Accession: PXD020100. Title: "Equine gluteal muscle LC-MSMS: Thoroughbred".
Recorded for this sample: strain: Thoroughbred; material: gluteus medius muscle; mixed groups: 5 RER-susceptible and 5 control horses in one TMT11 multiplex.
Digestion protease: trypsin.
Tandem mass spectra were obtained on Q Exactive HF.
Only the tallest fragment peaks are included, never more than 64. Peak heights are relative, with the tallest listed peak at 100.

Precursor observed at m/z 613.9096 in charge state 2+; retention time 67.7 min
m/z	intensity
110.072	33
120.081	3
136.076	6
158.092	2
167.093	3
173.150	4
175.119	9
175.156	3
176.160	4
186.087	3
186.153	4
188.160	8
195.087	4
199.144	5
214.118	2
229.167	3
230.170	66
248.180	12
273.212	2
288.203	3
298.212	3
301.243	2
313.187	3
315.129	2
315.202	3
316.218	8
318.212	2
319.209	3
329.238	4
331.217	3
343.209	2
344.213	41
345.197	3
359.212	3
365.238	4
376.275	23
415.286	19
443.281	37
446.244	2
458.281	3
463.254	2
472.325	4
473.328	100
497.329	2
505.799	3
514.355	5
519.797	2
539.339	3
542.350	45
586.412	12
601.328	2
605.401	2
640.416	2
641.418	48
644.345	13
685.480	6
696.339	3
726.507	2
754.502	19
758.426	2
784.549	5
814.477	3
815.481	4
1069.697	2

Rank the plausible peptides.
(+229.16)-NVVVIPK(+229.16) (confidence 99%)

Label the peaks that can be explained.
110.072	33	unknown
120.081	3	unknown
136.076	6	unknown
158.092	2	unknown
167.093	3	unknown
173.150	4	unknown
175.119	9	unknown
175.156	3	unknown
176.160	4	unknown
186.087	3	unknown
186.153	4	unknown
188.160	8	unknown
195.087	4	unknown
199.144	5	int(VV)
214.118	2	unknown
229.167	3	unknown
230.170	66	tag ion
248.180	12	unknown
273.212	2	unknown
288.203	3	unknown
298.212	3	int(VVV)
301.243	2	unknown
313.187	3	unknown
315.129	2	unknown
315.202	3	unknown
316.218	8	a1
318.212	2	unknown
319.209	3	unknown
329.238	4	unknown
331.217	3	unknown
343.209	2	unknown
344.213	41	b1
345.197	3	unknown
359.212	3	unknown
365.238	4	unknown
376.275	23	y1
415.286	19	a2
443.281	37	b2
446.244	2	unknown
458.281	3	unknown
463.254	2	unknown
472.325	4	unknown
473.328	100	y2
497.329	2	unknown
505.799	3	unknown
514.355	5	a3
519.797	2	unknown
539.339	3	unknown
542.350	45	b3
586.412	12	y3
601.328	2	unknown
605.401	2	prec-NH3^2
640.416	2	unknown
641.418	48	b4
644.345	13	unknown
685.480	6	y4
696.339	3	unknown
726.507	2	a5
754.502	19	b5
758.426	2	unknown
784.549	5	y5
814.477	3	unknown
815.481	4	unknown
1069.697	2	unknown

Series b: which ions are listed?
b1, b2, b3, b4 and b5.

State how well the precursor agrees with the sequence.
Theory gives m/z 613.9155; the error is then -9.6 ppm.

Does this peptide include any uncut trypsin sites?
No missed sites.

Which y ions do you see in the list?
y1, y2, y3, y4 and y5.